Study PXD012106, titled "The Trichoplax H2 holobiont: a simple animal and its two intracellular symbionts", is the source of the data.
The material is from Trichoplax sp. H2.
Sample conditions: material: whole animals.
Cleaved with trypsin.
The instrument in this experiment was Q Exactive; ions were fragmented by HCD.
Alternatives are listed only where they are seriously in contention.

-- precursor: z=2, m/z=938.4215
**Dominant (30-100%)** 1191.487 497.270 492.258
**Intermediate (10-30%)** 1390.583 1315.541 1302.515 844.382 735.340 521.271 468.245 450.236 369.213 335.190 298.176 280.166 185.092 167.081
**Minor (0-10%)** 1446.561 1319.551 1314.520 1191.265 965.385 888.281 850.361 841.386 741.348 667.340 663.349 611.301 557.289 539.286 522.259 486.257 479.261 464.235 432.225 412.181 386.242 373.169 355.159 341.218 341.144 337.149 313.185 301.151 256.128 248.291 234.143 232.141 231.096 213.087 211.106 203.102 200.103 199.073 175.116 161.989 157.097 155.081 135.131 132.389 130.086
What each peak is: 175.116 is y1; 232.141 is y2; 492.258 is y4; 735.340 is y6; 850.361 is y7; 965.385 is y8; 1191.487 is y10; 1319.551 is y11; 1390.583 is y12; 844.382 is y15 2+; 373.169 is b4; 486.257 is b5; 557.289 is b6; 1302.515 is y11-NH3; 355.159 is b4-H2O; 468.245 is b5-H2O; 539.286 is b6-H2O; 667.340 is b7-H2O; 157.097 is PS-CO internal; 167.081 is PS-H2O internal; 185.092 is PS internal; 280.166 is PSL-H2O internal; 298.176 is PSL internal; 313.185 is LAQ internal; 341.144 is NEP internal; 369.213 is PSLA internal; 497.270 is PSLAQ internal
Candidate: STPSLAQPEDDNEPYGR, confident, 99%
Theoretical neutral mass: 1874.8282 Da
Precursor error: +0.1 ppm
Cleavages seen: 11 of 16
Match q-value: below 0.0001
Measured neutral mass: 1874.828 Da
Order taken from the database: S1-T2, P3-S4, P8-E9, N12-E13, P14-Y15
Likely also present: GAATEMDDDQTEFETSK [z=2] - 200.103 is b3; 234.143 is y2; 301.151 is b4; 335.190 is y3; 464.235 is y4; 611.301 is y5; 841.386 is y7